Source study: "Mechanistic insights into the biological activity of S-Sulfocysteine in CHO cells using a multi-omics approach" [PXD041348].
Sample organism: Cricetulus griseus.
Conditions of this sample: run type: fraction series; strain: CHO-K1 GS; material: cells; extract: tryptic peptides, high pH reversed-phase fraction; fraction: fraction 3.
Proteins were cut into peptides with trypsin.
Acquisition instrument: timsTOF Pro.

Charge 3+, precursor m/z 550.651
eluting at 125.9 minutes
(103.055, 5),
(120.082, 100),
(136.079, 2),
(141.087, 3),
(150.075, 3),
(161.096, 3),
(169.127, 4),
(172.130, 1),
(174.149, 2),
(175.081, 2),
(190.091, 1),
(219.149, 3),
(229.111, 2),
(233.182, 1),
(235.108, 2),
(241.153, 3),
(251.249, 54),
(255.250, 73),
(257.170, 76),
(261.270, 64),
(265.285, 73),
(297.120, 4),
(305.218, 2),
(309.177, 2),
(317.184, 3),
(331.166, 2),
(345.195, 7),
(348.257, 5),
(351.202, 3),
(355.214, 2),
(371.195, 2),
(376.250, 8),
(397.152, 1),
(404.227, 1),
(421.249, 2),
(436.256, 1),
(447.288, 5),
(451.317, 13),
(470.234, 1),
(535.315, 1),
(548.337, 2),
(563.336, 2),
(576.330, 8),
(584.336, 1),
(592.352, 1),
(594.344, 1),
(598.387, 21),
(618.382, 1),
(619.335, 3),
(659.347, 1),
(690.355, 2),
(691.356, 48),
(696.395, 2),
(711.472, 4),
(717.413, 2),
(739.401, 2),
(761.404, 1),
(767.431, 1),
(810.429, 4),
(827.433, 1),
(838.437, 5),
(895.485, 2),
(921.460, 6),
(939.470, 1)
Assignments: y1 +K(tmtpro) at 451.317; y2 +F at 598.387; y3 +I at 711.472; b1 +(tmtpro)-A at 376.250; b2 +A at 447.288; b3 +E at 576.330; b4 +D at 691.356; b6 +FT at 939.470; b6-H2O at 921.460; a1 at 348.257; a3 at 548.337; F immonium at 120.082
Best hit: (tmtpro)-AAEDFTIFK(tmtpro), 99%
Explained intensity: 33% | Bond coverage: 7 of 8 | Measured neutral mass: 1648.931 Da | Termini: one end was not made by the enzyme